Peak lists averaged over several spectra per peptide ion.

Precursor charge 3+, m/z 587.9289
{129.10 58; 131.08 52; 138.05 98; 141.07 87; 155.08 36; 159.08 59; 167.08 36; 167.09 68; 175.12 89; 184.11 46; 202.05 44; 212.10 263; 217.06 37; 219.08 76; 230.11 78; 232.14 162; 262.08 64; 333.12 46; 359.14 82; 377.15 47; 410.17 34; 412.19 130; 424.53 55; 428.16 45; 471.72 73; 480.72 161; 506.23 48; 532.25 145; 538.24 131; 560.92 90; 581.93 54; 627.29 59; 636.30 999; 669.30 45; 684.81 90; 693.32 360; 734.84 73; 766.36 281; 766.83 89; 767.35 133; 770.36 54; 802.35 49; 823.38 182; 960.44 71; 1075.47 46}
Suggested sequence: GTAM[Oxidation]NPVDHPH[Carbamidomethyl]GGGEGR (0.55); else GTAM[Oxidation]NPVDH[Carbamidomethyl]PHGGGEGR (0.40)
Positional isomers that this scan does not fully resolve.
Protein: Large ribosomal subunit protein uL2 (rplB, P60422)
Protein's organism: Escherichia coli
Interpreted peaks for the first candidate:
131.08,a2
141.07,b2-H2O
159.08,b2
175.12,y1
212.10,b3-H2O
219.08,internal-AM[Oxidation]
230.11,b3
232.14,y2
262.08,internal-M[Oxidation]N
333.12,internal-AM[Oxidation]N
359.14,b4-H2O
377.15,b4
412.19,y8++
471.72,y9-H2O++
480.72,y9++
532.25,y6
538.24,y10++
581.93,p-H2O+++
627.29,y12-H2O++
636.30,y12++
669.30,b7-H2O
684.81,y13-NH3++
693.32,y13++
734.84,y14-CH4SO++
766.83,y14++
823.38,y8
960.44,y9
1075.47,y10

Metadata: Sample origin: Escherichia coli. Method used for fragmentation: HCD.